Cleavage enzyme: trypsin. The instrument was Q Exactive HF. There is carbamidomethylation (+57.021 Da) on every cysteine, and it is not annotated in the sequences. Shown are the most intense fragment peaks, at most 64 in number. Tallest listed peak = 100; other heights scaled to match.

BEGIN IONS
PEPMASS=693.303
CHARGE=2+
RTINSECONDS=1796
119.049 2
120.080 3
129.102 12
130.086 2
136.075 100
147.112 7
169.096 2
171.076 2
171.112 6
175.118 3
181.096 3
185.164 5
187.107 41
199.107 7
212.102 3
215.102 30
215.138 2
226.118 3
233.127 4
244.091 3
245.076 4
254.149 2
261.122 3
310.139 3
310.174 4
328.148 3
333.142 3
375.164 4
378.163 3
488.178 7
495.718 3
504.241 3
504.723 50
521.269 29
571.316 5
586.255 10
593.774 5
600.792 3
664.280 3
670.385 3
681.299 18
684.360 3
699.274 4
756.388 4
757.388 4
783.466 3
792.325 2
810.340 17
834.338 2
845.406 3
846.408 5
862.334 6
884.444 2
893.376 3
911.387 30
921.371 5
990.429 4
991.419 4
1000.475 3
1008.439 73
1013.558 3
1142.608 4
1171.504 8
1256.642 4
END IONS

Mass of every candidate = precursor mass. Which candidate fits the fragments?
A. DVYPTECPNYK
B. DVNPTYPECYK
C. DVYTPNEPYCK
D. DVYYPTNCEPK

The answer is A, DVYPTECPNYK. Matched b and y fragment ions: 12 for A, 5 for B, 8 for C and 7 for D.

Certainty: confident
Identified fragments: {"129.102": "y(1)-H2O+", "130.086": "y(1)-NH3+", "136.075": "Y immonium", "147.112": "y(1)+", "171.112": "internal PT-CO", "181.096": "internal PT-H2O", "187.107": "a(2)+", "199.107": "internal PT", "212.102": "internal PN", "215.102": "b(2)+", "233.127": "internal YP-CO", "261.122": "internal YP", "310.139": "internal PTE-H2O", "310.174": "y(2)+", "328.148": "internal PTE", "375.164": "internal PNY", "378.163": "b(3)+", "488.178": "internal PTEC", "495.718": "y(8)-H2O++", "504.241": "y(4)-NH3+", "504.723": "y(8)++", "521.269": "y(4)+", "586.255": "y(9)++", "681.299": "y(5)+", "699.274": "internal PTECPN", "792.325": "y(6)-H2O+", "810.340": "y(6)+", "893.376": "y(7)-H2O+", "911.387": "y(7)+", "990.429": "y(8)-H2O+", "991.419": "y(8)-NH3+", "1008.439": "y(8)+", "1171.504": "y(9)+"}